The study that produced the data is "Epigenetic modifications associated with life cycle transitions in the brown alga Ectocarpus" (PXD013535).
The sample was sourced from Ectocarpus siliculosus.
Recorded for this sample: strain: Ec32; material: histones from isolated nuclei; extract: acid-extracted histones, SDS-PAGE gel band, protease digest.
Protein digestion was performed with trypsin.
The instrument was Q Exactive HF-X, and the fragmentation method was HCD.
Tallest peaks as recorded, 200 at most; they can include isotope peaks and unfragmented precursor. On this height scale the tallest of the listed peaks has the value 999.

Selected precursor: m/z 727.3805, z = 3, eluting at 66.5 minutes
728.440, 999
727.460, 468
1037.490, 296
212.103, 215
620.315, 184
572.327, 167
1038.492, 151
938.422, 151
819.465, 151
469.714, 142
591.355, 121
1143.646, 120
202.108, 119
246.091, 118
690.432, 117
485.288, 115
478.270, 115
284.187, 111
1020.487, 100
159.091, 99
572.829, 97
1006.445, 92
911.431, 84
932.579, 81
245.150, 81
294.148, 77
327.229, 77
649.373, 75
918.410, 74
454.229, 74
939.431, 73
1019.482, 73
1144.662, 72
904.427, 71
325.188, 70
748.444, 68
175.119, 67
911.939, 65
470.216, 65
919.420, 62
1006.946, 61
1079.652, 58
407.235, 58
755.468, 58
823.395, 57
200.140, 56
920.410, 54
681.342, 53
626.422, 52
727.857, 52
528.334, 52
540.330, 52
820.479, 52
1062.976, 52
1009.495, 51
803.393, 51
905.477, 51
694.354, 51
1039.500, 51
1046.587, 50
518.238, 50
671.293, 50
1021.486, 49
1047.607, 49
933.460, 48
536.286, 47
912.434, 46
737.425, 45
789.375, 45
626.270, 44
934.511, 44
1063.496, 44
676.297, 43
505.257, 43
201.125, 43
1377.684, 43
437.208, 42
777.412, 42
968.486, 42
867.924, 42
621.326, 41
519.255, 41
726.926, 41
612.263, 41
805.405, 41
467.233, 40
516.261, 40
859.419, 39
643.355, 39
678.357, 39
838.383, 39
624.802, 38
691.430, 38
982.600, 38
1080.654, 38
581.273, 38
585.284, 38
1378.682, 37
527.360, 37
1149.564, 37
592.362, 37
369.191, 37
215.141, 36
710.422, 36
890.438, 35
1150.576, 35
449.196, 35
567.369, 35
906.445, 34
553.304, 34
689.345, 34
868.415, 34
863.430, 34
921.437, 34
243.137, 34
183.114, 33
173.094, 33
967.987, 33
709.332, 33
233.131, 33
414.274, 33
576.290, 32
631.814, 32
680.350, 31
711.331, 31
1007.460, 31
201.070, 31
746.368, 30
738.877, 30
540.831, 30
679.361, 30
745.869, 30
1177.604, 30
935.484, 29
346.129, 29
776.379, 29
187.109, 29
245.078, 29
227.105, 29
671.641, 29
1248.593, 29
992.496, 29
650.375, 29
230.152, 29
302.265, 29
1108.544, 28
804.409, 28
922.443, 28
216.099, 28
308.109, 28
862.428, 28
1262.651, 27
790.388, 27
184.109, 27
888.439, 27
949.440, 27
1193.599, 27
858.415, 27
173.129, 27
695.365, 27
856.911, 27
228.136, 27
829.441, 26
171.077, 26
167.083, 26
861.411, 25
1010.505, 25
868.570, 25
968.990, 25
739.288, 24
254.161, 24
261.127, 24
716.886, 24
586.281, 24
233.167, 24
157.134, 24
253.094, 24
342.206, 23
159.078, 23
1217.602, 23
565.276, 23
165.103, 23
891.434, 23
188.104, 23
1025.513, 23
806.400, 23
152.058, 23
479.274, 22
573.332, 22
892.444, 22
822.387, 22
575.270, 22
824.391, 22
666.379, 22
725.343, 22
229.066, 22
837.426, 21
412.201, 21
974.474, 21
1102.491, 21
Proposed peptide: AKHDEIEDVPNLEVLALM(+15.99)K
Est. probability: 0.99
Modifications: oxidation on M18
Formula: C95H158N24O32S
Monoisotopic mass: 2179.1195 Da
Explained intensity: 31%
Measured neutral mass: 2179.120 Da
Residues the ladder does not order: A1-K2, H3-E5, M18-K19
Annotated peaks:
- b2-NH3, 183.114
- b2, 200.140
- y2-CH4SO, 230.152
- y2, 294.148
- internal PNL, 325.188
- internal LEV, 342.206
- y3, 407.235
- b7++, 412.201
- y4-CH4SO, 414.274
- internal PNLE, 454.229
- b8++, 469.714
- b8++ iso1, 470.216
- y4, 478.270
- y4 iso1, 479.274
- b9++, 519.255
- y5-CH4SO, 527.360
- y10-CH4SO++, 540.330
- y10-CH4SO++ iso1, 540.831
- y10++, 572.327
- y10++ iso1, 572.829
- y10++ iso2, 573.332
- b5, 581.273
- y5, 591.355
- y5 iso1, 592.362
- b11++, 624.802
- y6-CH4SO, 626.422
- b12++, 681.342
- y6, 690.432
- y6 iso1, 691.430
- b6, 694.354
- b13++, 745.869
- b13++ iso1, 746.368
- y7-CH4SO, 755.468
- y7, 819.465
- b7, 823.395
- b7 iso1, 824.391
- b8-H2O, 920.410
- b17-NH3++, 935.484
- b8, 938.422
- b8 iso1, 939.431
- y9-CH4SO, 982.600
- a9, 1009.495
- a9 iso1, 1010.505
- b9-H2O, 1019.482
- b9, 1037.490
- b9 iso1, 1038.492
- b9 iso2, 1039.500
- y9, 1046.587
- y10-CH4SO, 1079.652
- y10-CH4SO iso1, 1080.654
- y10, 1143.646
- b11, 1248.593
Probably co-isolated: TAPSDSRFPTVNQANHC(+57.02)WNLYNEWVLC(+57.02)TKK (5+, m/z 728.15): b2 173.094, y4 536.286, y5 649.373, y6 748.444, y9 1177.604